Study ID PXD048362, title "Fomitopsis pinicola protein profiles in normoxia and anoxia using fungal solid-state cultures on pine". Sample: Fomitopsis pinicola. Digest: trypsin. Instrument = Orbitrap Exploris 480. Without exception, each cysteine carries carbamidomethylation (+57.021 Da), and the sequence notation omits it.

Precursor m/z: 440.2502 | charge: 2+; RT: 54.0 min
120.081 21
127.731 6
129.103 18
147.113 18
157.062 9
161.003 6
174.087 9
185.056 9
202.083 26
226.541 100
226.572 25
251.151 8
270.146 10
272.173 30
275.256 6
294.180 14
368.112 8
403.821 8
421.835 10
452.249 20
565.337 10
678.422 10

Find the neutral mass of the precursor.
878.486 Da; that is (m/z − 1.00728) times 2.

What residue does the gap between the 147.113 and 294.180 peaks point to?
Gap of 147.067 observed, consistent with residue mass 147.068 for phenylalanine (F).

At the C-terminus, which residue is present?
K = lysine.

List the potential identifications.
  SNILSAFK, almost certain, 99%

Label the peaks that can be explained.
147.113 y1, 294.180 y2, 452.249 y4, 565.337 y5, 678.422 y6, 202.083 b2, 129.103 y1-H2O, 185.056 b2-NH3, 174.087 a2, 120.081 imm. F

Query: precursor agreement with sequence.
The calculated m/z is 440.2504, so the error is -0.4 ppm.

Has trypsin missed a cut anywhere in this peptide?
There are none.